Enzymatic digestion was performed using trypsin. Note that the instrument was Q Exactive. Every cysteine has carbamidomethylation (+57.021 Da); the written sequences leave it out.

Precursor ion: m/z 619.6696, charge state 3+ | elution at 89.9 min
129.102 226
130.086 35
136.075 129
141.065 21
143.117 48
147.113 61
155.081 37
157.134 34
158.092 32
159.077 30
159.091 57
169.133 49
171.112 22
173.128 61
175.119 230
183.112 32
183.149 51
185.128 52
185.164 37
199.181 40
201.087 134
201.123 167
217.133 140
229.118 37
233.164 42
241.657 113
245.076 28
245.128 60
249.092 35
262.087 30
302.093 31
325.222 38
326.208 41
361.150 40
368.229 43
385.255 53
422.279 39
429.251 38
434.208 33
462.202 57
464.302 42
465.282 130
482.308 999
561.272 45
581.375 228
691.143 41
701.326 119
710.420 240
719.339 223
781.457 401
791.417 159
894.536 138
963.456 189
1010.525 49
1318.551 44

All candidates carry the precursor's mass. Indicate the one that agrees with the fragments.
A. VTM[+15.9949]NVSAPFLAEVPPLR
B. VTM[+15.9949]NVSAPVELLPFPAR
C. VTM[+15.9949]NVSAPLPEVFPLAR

A, VTM[+15.9949]NVSAPFLAEVPPLR. In terms of matched b and y ions, the counts are 13 for A, 5 for B and 5 for C.

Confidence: confident, 99%
Matched peaks: [(175.119, "y1"), (385.255, "y3"), (482.308, "y4"), (241.657, "y4++"), (581.375, "y5"), (710.420, "y6"), (781.457, "y7"), (894.536, "y8"), (201.123, "b2"), (462.202, "b4"), (561.272, "b5"), (719.339, "b7"), (963.456, "b9"), (158.092, "y1-NH3"), (368.229, "y3-NH3"), (465.282, "y4-NH3"), (183.112, "b2-H2O"), (701.326, "b7-H2O"), (173.128, "a2"), (434.208, "a4"), (141.065, "internal SA-H2O"), (157.134, "internal LA-CO"), (159.077, "internal SA"), (185.128, "internal LA"), (201.087, "internal AE"), (217.133, "internal PF-CO"), (229.118, "internal EV"), (245.128, "internal PF"), (249.092, "internal TM[+15.9949]"), (262.087, "internal M[+15.9949]N"), (429.251, "internal APFL")]